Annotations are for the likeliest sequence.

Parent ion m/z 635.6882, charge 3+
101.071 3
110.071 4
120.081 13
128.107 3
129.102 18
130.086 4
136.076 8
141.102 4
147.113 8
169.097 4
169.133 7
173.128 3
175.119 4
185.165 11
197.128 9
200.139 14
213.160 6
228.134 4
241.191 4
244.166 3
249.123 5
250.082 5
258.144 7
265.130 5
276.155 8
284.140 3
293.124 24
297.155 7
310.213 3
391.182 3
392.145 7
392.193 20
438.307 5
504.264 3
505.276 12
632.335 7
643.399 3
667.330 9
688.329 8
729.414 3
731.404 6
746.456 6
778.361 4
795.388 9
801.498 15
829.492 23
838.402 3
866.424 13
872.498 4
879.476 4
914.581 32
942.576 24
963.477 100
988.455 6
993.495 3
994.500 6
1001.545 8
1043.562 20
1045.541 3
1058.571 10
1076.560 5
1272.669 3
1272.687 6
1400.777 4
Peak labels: y8 = 963.477; a8 = 914.581; b2 = 293.124; b8 = 942.576; b7 = 829.492; b3 = 392.193; y1-H2O = 129.102; a7 = 801.498; y7 = 866.424; b4 = 505.276; internal VI-CO = 185.165; y5 = 667.330; internal PV = 197.128; y6 = 795.388; y1 = 147.113; internal PAQYLD = 688.329; Y immonium = 136.076; y2 = 276.155; internal PV-CO = 169.133; y2-H2O = 258.144; internal PAQ = 297.155; internal VI = 213.160; y11 = 1272.687; a2 = 265.130; y9 = 1076.560; internal VIKP = 438.307; H immonium = 110.071; y6-NH3 = 778.361; internal PA = 169.097; internal PA-CO = 141.102; y12 = 1400.777; y1-NH3 = 130.086; y3 = 391.182; y4 = 504.264; Q immonium = 101.071; internal PVI = 310.213
Rank 1: [+26.0157]-EHVIKPVIPAQYLDEK
How sure: 90%
PTMs: an acetaldehyde adduct on the N-terminus; Precursor mass error: +1.1 ppm; Matched intensity: 73%; Cleavages seen: 13 of 15; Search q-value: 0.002; Precursor neutral mass: 1904.043 Da

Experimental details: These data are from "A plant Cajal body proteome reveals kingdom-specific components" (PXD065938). Source species: Nicotiana benthamiana. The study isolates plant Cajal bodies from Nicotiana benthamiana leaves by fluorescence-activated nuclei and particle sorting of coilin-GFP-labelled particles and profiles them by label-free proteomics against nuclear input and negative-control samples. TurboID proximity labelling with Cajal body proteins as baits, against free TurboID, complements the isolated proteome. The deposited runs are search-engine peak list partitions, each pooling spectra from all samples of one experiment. Conditions of this sample: material: leaf nuclear fractions and isolated Cajal bodies; extract: fluorescence-activated sorted nuclei and particles, crosslink reversed; method: label-free, Orbitrap Exploris 480, top20 HCD; pooled peak list. Digested with trypsin. The peak lists were processed by MaxQuant, which moves fragments of known charge to their 1+ m/z.